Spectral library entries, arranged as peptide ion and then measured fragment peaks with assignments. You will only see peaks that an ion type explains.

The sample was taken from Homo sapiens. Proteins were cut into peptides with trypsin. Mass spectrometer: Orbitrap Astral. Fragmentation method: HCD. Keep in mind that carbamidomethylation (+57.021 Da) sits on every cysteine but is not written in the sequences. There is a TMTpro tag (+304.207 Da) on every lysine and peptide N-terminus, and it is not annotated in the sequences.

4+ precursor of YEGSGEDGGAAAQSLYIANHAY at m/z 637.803
* 110.071 , 53 (H immonium)
* 136.075 , 100 (Y immonium)
* 200.102 , 18 (internal GAA)
* 230.077 , 18 (internal DGG)
* 305.214 , 34 (tag ion)
* 323.145 , 55 (internal ANH)
* 390.175 , 20 (y3)
* 394.182 , 15 (internal ANHA)
* 440.282 , 20 (a1)
* 468.277 , 92 (b1)
* 504.218 , 20 (y4)
* 575.254 , 19 (y5)
* 597.320 , 50 (b2)
* 654.340 , 78 (b3)
* 688.336 , 22 (y6)
* 723.362 , 27 (b4-H2O)
* 741.372 , 53 (b4)
* 798.393 , 51 (b5)
* 851.407 , 31 (y7)
* 927.444 , 25 (b6)
* 1051.515 , 15 (y9)
* 1298.566 , 15 (b11)
How sure: 99%

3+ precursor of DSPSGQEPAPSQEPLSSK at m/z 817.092
* 295.142 , 25 (internal PSQ-H2O)
* 313.150 , 49 (internal PSQ)
* 345.139 , 12 (internal SQE)
* 418.265 , 98 (y5^2)
* 420.245 , 24 (b1)
* 451.317 , 49 (y1)
* 507.270 , 31 (b2)
* 520.339 , 14 (y2-H2O)
* 538.350 , 14 (y2)
* 625.384 , 79 (y3)
* 691.359 , 22 (b4)
* 722.897 , 20 (y11^2)
* 738.468 , 14 (y4)
* 835.519 , 100 (y5)
* 876.436 , 65 (b6)
* 977.485 , 42 (a7)
* 1005.474 , 76 (b7)
* 1276.699 , 33 (y9)
* 1357.655 , 30 (b11)
How sure: 99%